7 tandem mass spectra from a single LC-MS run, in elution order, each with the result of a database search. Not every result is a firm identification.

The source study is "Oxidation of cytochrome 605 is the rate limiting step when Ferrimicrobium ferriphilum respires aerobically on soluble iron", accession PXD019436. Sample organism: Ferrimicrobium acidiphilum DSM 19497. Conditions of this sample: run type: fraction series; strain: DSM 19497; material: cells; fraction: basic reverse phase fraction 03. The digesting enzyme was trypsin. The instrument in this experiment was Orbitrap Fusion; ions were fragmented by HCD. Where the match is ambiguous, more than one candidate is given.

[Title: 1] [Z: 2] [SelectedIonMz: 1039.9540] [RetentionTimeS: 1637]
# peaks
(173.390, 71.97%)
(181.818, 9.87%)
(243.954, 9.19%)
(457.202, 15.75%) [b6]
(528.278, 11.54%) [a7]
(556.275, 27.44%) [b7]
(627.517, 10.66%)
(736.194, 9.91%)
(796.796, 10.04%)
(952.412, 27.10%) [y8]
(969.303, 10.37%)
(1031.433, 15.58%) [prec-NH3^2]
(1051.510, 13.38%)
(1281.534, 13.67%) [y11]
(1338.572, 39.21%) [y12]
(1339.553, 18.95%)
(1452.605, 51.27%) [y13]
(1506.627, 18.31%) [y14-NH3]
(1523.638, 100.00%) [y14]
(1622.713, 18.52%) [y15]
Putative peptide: AAGGEAVANGDDVSSW[Dioxidation]EGAQR
P(correct): 35%
Observed mass: 2077.893 Da

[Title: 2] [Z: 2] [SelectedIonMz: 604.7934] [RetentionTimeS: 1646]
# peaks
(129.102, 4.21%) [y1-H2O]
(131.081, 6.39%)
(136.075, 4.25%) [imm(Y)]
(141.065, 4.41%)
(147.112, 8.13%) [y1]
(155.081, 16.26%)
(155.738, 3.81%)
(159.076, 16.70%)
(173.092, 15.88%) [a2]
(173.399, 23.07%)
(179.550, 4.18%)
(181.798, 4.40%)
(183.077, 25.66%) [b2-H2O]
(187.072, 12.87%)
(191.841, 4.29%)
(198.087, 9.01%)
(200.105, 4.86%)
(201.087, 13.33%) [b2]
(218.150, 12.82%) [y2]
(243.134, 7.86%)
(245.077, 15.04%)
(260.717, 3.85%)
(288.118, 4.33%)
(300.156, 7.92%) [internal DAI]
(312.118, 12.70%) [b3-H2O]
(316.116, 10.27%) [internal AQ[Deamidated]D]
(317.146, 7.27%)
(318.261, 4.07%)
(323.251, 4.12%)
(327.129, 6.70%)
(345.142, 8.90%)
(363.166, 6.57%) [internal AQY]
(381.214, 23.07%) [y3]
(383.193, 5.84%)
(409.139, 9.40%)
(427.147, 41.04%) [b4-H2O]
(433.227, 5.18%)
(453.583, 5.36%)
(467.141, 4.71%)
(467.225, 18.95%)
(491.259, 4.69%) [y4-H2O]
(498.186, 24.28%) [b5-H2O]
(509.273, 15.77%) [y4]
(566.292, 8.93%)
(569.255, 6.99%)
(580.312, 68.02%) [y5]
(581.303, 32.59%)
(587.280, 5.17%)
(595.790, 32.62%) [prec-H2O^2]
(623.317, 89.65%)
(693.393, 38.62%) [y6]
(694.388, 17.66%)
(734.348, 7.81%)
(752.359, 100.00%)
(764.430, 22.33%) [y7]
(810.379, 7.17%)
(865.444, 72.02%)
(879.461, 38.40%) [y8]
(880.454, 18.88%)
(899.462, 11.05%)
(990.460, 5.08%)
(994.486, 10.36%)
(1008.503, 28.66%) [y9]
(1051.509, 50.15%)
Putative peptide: Q[Deamidated]AQ[Deamidated]DAIAQYAK
P(correct): 99%
Formula: C52H81N13O20 | Protein's organism: Ferrimicrobium acidiphilum | Observed mass: 1207.572 Da

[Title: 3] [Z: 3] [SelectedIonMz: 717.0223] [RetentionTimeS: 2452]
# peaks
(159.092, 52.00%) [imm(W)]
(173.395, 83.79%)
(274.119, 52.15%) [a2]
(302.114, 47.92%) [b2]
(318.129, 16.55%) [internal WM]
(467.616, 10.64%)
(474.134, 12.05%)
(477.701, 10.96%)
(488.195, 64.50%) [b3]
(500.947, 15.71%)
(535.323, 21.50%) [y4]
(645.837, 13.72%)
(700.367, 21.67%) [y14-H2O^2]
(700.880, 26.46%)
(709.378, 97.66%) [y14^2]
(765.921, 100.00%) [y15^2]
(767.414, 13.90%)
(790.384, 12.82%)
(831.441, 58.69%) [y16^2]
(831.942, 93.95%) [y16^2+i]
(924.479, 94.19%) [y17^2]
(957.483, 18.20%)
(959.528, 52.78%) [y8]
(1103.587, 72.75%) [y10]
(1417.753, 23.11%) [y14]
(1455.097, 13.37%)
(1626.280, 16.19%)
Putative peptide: DWWMIGGTVGSPVNNPYKK
P(correct): 90%
Formula: C99H145N25O27S | Protein's organism: Ferrimicrobium acidiphilum | Observed mass: 2148.045 Da

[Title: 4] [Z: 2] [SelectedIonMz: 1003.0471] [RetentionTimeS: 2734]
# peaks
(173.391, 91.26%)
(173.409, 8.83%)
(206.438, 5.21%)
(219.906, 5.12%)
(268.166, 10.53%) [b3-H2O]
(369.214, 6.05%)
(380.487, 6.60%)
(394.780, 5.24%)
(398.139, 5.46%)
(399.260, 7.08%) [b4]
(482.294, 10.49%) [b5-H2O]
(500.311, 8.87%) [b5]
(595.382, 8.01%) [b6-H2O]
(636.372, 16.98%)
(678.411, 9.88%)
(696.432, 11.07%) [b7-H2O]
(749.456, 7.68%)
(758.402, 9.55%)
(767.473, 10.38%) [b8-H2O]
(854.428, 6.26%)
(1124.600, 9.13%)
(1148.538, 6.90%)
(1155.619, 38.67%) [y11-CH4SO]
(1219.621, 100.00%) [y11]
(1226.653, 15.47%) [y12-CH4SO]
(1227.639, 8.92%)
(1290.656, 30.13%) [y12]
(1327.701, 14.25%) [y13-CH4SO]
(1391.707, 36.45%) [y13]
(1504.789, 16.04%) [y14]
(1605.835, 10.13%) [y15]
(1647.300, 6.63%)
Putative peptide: ATLLTLTAPEM[Oxidation]TVLLGGMR picked at isotope +1
P(correct): 50%
Runners-up: ATLLTLTAPEMTVLLGGM[Oxidation]R picked at isotope +1 (40%)
Localization is not certain.
Protein's organism: Ferrimicrobium acidiphilum | Observed mass: 2004.080 Da (M+1 peak)

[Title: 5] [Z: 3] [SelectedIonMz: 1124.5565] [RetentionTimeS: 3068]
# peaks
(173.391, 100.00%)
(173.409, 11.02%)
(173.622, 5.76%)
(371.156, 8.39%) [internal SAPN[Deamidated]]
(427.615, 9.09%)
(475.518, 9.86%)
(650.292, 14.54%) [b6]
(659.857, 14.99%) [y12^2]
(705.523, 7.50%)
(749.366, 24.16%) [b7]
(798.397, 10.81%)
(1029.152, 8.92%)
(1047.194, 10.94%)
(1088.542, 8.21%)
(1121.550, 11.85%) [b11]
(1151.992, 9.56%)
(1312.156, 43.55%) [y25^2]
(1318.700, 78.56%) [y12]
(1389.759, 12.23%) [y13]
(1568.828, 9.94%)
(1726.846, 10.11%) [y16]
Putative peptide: SAWAAYVPGAFPDNVVSYSAPN[Deamidated]ASTVVFQLNK
P(correct): 20%
Runners-up: SAWAAYVPGAFPDNVVSYSAPNASTVVFQLN[Deamidated]K (20%); SAWAAYVPGAFPDNVVSYSAPNASTVVFQ[Deamidated]LNK (15%)
Localization is not certain.
Observed mass: 3370.648 Da

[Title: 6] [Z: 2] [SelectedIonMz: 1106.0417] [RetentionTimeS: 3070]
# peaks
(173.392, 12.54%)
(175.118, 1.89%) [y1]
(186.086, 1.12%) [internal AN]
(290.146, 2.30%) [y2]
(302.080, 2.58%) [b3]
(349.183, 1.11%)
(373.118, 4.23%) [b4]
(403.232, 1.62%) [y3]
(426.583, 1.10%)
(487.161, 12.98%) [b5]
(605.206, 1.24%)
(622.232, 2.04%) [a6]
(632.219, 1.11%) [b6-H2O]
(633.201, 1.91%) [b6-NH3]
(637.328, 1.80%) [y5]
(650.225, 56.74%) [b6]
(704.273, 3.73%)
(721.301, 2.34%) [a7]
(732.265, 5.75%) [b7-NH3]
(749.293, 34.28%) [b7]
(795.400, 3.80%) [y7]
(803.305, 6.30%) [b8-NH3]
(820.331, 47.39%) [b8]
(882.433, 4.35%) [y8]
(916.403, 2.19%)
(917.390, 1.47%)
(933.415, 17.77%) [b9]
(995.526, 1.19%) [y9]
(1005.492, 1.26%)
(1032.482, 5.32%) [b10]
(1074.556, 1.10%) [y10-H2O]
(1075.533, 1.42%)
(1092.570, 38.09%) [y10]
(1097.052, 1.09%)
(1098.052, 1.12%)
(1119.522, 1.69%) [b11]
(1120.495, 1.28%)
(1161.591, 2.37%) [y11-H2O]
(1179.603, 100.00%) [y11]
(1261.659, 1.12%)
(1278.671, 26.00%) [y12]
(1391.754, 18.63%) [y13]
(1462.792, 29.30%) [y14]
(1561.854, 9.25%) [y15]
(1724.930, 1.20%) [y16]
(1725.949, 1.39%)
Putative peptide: C[Pyro-carbamidomethyl]SAANYVALVSPLSGTSFIDR
P(correct): 70%
Observed mass: 2210.069 Da

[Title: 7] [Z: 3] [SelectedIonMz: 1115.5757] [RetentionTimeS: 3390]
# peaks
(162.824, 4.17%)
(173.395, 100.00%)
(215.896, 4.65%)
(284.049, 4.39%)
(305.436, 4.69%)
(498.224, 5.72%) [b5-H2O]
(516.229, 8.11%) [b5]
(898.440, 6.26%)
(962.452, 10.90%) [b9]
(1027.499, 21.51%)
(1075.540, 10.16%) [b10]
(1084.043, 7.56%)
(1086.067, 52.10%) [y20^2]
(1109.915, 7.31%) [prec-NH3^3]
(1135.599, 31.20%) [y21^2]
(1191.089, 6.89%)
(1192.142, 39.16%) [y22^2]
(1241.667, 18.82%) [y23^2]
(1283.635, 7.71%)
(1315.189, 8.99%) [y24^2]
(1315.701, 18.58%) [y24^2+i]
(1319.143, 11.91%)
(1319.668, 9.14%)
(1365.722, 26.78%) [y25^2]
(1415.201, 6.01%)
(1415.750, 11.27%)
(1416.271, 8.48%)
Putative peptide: SIADEVTM[Oxidation]VIVPDLVTAATRPDGTIDLAMWK
P(correct): 60%
Observed mass: 3343.705 Da